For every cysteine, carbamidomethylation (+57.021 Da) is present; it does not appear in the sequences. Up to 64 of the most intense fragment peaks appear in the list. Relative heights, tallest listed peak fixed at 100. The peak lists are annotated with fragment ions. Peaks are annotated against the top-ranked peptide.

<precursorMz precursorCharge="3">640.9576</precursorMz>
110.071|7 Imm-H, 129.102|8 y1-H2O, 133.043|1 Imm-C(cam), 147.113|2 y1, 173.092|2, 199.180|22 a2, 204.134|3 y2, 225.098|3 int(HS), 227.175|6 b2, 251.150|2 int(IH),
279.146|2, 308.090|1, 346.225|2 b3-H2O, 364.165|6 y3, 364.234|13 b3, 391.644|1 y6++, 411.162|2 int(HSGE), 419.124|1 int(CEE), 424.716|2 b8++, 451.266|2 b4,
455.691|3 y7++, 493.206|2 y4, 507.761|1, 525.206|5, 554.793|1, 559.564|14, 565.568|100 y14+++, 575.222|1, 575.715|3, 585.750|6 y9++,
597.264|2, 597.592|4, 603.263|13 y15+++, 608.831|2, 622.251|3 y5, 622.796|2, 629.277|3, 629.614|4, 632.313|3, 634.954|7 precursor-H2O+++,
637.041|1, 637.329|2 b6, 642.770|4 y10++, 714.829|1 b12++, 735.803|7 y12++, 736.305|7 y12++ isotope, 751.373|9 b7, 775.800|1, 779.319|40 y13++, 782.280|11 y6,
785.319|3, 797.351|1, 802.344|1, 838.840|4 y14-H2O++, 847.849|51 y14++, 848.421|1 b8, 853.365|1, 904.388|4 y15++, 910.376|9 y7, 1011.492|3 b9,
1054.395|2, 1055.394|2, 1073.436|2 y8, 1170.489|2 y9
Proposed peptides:
* IIHSGENPYKCEECGK: high
PTMs: only the fixed ones
Molecular formula: C80H125N23O28S2
Precursor mass error: +0.2 ppm
Order not fixed by the main ion series: G5-E6

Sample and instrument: Sample conditions: run type: standard. Fragmented by HCD. Origin: chemical peptide synthesis.